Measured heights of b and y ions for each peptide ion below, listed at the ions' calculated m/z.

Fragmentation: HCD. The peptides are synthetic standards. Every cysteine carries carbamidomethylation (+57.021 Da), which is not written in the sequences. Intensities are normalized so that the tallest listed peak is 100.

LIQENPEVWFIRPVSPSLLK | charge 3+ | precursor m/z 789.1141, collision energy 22
227.18 : 22% b2
355.23 : 19% b3
484.28 : 10% b4
498.81 : 3% y9²⁺
555.36 : 3% y10²⁺
598.32 : 18% b5
628.89 : 9% y11²⁺
721.93 : 15% y12²⁺
771.46 : 6% y13²⁺
835.99 : 4% y14²⁺
840.52 : 3% y8
884.51 : 100% y15²⁺
941.53 : 41% y16²⁺
997.03 : 3% b17²⁺
1006.05 : 48% y17²⁺
1070.08 : 61% y18²⁺
1109.56 : 1% b9
1110.11 : 1% b19²⁺
1126.63 : 1% y19²⁺

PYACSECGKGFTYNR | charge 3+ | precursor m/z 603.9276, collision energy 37
175.12 : 18% y1
261.12 : 32% b2
289.16 : 7% y2
332.16 : 12% b3
443.23 : 3% y7²⁺
452.23 : 14% y3
471.74 : 2% y8²⁺
492.19 : 5% b4
551.76 : 15% y9²⁺
553.27 : 27% y4
616.28 : 5% y10²⁺
659.80 : 14% y11²⁺
700.34 : 19% y5
739.81 : 23% y12²⁺
757.36 : 100% y6
775.33 : 28% y13²⁺
856.86 : 13% y14²⁺
885.46 : 12% y7
942.48 : 38% y8
1102.51 : 33% y9
1231.55 : 10% y10
1318.58 : 18% y11
1478.62 : 3% y12

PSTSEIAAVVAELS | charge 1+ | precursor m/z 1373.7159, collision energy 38
185.09 : 31% b2
286.14 : 36% b3
373.17 : 19% b4
502.21 : 100% b5
615.30 : 30% b6
686.34 : 26% b7
757.37 : 18% b8

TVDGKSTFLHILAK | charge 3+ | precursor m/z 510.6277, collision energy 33
147.11 : 32% y1
201.12 : 53% b2
218.15 : 38% y2
291.19 : 19% y5²⁺
316.15 : 7% b3
331.23 : 37% y3
347.73 : 5% y6²⁺
421.27 : 3% y7²⁺
444.32 : 27% y4
471.79 : 2% y8²⁺
501.27 : 4% b5
515.31 : 11% y9²⁺
543.78 : 26% b10²⁺
579.36 : 13% y10²⁺
581.38 : 38% y5
588.30 : 3% b6
600.32 : 9% b11²⁺
607.87 : 33% y11²⁺
656.87 : 16% b12²⁺
665.38 : 100% y12²⁺
689.35 : 3% b7
692.39 : 1% b13²⁺
694.46 : 19% y6
714.91 : 10% y13²⁺
836.41 : 6% b8
841.53 : 13% y7
942.58 : 15% y8
949.50 : 9% b9
1029.61 : 35% y9
1086.56 : 2% b10

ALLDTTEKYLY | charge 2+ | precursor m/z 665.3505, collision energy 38
182.08 : 55% y1
185.13 : 100% b2
295.17 : 21% y2
298.21 : 9% b3
413.24 : 4% b4
458.23 : 2% y3
514.29 : 4% b5
586.32 : 20% y4
615.33 : 3% b6
715.37 : 8% y5
744.38 : 6% b7
816.41 : 7% y6
872.47 : 4% b8
917.46 : 5% y7
1032.49 : 8% y8
1035.54 : 23% b9
1145.57 : 3% y9
1148.62 : 2% b10

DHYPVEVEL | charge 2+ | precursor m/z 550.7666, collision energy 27
132.10 : 42% y1
253.09 : 18% b2
261.14 : 14% y2
371.16 : 12% b6²⁺
416.16 : 58% b3
420.70 : 9% b7²⁺
513.21 : 5% b4
612.28 : 21% b5
741.32 : 100% b6
840.39 : 75% b7
969.43 : 42% b8

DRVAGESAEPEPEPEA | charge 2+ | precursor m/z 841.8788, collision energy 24
219.10 : 2% y2
316.15 : 100% y3
371.20 : 2% b3
442.24 : 3% b4
542.25 : 36% y5
628.30 : 6% b6
684.31 : 3% b13²⁺
715.34 : 2% b7
732.83 : 2% b14²⁺
768.34 : 25% y7
786.37 : 6% b8
797.35 : 3% b15²⁺
897.38 : 3% y8
915.42 : 40% b9
1012.47 : 1% b10
1055.45 : 2% y10
1141.51 : 42% b11
1367.61 : 33% b13

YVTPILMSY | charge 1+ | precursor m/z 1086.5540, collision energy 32
182.08 : 8% y1
263.14 : 71% b2
269.11 : 58% y2
364.19 : 80% b3
400.15 : 17% y3
461.24 : 15% b4
513.24 : 21% y4
574.32 : 51% b5
687.41 : 30% b6
723.37 : 100% y6
824.42 : 26% y7
905.48 : 8% b8

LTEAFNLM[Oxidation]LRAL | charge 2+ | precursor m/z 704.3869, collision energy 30
132.10 : 3% y1
203.14 : 13% y2
215.14 : 5% b2
359.24 : 39% y3
415.22 : 11% b4
472.32 : 41% y4
497.28 : 18% y8²⁺
562.29 : 6% b5
603.32 : 14% b10²⁺
619.36 : 48% y5
732.44 : 41% y6
846.49 : 82% y7
993.55 : 100% y8
1205.63 : 5% b10

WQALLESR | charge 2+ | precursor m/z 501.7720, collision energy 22
175.12 : 1% y1
262.15 : 8% y2
315.15 : 49% b2
386.18 : 13% b3
391.19 : 7% y3
408.73 : 2% y7²⁺
499.27 : 6% b4
504.28 : 17% y4
612.35 : 2% b5
617.36 : 17% y5
688.40 : 100% y6
741.39 : 2% b6
816.46 : 10% y7

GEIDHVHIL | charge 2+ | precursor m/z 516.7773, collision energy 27
132.10 : 21% y1
187.07 : 24% b2
245.19 : 27% y2
309.69 : 7% y5²⁺
367.20 : 10% y6²⁺
382.24 : 18% y3
394.69 : 59% b7²⁺
423.75 : 23% y7²⁺
451.23 : 41% b8²⁺
481.31 : 7% y4
488.27 : 10% y8²⁺
552.24 : 5% b5
618.37 : 11% y5
651.31 : 18% b6
733.40 : 31% y6
788.37 : 100% b7
846.48 : 12% y7

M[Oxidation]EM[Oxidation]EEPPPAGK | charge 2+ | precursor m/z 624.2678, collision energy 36
147.11 : 4% y1
204.13 : 15% y2
275.17 : 6% y3
277.09 : 19% b2
372.22 : 26% y4
424.12 : 8% b3
469.28 : 41% y5
553.16 : 5% b4
566.33 : 100% y6
682.21 : 6% b5
695.37 : 4% y7
779.26 : 2% b6
824.41 : 6% y8
971.45 : 3% y9